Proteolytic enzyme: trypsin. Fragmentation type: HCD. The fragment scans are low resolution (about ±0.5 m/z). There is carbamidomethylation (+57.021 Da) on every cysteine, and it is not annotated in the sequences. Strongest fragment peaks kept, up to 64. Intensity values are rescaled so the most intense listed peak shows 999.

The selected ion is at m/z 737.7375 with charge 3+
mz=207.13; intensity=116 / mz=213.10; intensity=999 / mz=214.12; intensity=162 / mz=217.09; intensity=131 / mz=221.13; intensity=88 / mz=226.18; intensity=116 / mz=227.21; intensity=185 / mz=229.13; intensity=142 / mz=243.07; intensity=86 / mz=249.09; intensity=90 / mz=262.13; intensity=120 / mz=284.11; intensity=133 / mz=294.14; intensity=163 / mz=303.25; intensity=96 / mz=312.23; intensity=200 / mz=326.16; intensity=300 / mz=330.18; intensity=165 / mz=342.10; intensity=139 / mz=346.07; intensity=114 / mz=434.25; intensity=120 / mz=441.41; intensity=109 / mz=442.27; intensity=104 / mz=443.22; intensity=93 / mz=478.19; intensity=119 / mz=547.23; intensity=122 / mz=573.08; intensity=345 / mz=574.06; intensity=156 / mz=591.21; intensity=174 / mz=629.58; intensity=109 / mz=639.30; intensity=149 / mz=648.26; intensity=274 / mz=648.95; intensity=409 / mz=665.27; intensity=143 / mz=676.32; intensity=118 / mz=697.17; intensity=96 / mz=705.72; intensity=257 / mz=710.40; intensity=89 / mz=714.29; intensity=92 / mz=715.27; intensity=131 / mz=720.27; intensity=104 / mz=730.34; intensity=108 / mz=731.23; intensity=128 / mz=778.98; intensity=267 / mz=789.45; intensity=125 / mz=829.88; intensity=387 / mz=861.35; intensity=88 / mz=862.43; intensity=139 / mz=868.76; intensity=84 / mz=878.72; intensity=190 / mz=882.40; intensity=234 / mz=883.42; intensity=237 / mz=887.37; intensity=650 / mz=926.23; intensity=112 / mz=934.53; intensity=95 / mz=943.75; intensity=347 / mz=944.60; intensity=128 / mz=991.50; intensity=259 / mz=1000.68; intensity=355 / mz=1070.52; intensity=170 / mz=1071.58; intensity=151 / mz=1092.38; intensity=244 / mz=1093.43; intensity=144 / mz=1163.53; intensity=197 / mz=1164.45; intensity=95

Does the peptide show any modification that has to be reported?
No reportable modification.

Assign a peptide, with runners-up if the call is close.
IVILDTFNPQGSHLEIMRK - 0.99

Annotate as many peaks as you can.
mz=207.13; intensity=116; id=unassigned / mz=213.10; intensity=999; id=b2 / mz=214.12; intensity=162; id=unassigned / mz=217.09; intensity=131; id=unassigned / mz=221.13; intensity=88; id=unassigned / mz=226.18; intensity=116; id=unassigned / mz=227.21; intensity=185; id=unassigned / mz=229.13; intensity=142; id=unassigned / mz=243.07; intensity=86; id=unassigned / mz=249.09; intensity=90; id=unassigned / mz=262.13; intensity=120; id=unassigned / mz=284.11; intensity=133; id=unassigned / mz=294.14; intensity=163; id=unassigned / mz=303.25; intensity=96; id=y2 / mz=312.23; intensity=200; id=unassigned / mz=326.16; intensity=300; id=b3 / mz=330.18; intensity=165; id=unassigned / mz=342.10; intensity=139; id=unassigned / mz=346.07; intensity=114; id=unassigned / mz=434.25; intensity=120; id=y3 / mz=441.41; intensity=109; id=unassigned / mz=442.27; intensity=104; id=unassigned / mz=443.22; intensity=93; id=unassigned / mz=478.19; intensity=119; id=unassigned / mz=547.23; intensity=122; id=y4 / mz=573.08; intensity=345; id=unassigned / mz=574.06; intensity=156; id=unassigned / mz=591.21; intensity=174; id=unassigned / mz=629.58; intensity=109; id=unassigned / mz=639.30; intensity=149; id=unassigned / mz=648.26; intensity=274; id=y11^2 / mz=648.95; intensity=409; id=unassigned / mz=665.27; intensity=143; id=unassigned / mz=676.32; intensity=118; id=y5 / mz=697.17; intensity=96; id=unassigned / mz=705.72; intensity=257; id=y12^2 / mz=710.40; intensity=89; id=unassigned / mz=714.29; intensity=92; id=unassigned / mz=715.27; intensity=131; id=unassigned / mz=720.27; intensity=104; id=unassigned / mz=730.34; intensity=108; id=unassigned / mz=731.23; intensity=128; id=unassigned / mz=778.98; intensity=267; id=y13^2 / mz=789.45; intensity=125; id=y6 / mz=829.88; intensity=387; id=y14^2 / mz=861.35; intensity=88; id=unassigned / mz=862.43; intensity=139; id=unassigned / mz=868.76; intensity=84; id=unassigned / mz=878.72; intensity=190; id=unassigned / mz=882.40; intensity=234; id=unassigned / mz=883.42; intensity=237; id=unassigned / mz=887.37; intensity=650; id=y15^2 / mz=926.23; intensity=112; id=unassigned / mz=934.53; intensity=95; id=unassigned / mz=943.75; intensity=347; id=y16^2 / mz=944.60; intensity=128; id=unassigned / mz=991.50; intensity=259; id=unassigned / mz=1000.68; intensity=355; id=unassigned / mz=1070.52; intensity=170; id=y9 / mz=1071.58; intensity=151; id=unassigned / mz=1092.38; intensity=244; id=unassigned / mz=1093.43; intensity=144; id=unassigned / mz=1163.53; intensity=197; id=unassigned / mz=1164.45; intensity=95; id=unassigned

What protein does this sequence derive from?
Uncharacterized protein YxbB (yxbB, P46326), residues 137 to 155.